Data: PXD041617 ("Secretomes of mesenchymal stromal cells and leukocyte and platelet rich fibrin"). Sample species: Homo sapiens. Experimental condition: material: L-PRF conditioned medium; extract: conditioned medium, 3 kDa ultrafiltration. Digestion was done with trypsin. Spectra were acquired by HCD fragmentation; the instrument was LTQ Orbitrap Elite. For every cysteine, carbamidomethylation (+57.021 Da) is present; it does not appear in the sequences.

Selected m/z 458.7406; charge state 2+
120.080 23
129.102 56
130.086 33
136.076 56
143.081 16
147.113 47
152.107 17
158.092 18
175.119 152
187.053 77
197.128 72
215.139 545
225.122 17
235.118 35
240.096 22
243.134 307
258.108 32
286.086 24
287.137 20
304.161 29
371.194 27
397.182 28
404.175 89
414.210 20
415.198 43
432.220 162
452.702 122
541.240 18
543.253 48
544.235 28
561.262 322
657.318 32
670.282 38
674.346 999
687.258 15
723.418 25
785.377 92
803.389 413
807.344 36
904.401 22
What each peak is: y1 +R 175.119, y2 +E 304.161, y3 +Q 432.220, y4 +E 561.262, y5 +L 674.346, y6 +E 803.389, b2 +LE 243.134, y1-NH3 158.092, y2-NH3 287.137, y3-H2O 414.210, y4-H2O 543.253, y4-NH3 544.235, y5-NH3 657.318, y6-H2O 785.377, b2-H2O 225.122, a2 215.139, EQ-H2O internal 240.096, EQ internal 258.108, LEQ internal 371.194
Sequences that fit:
- LELEQER (confident)
Molecular formula: C38H65N11O15 | Mass error: +0.5 ppm | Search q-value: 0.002 | Protein: Moesin (MSN, P26038) | Location: 373-379 | Specificity: one end was not made by the enzyme | Order not fixed by the main ion series: none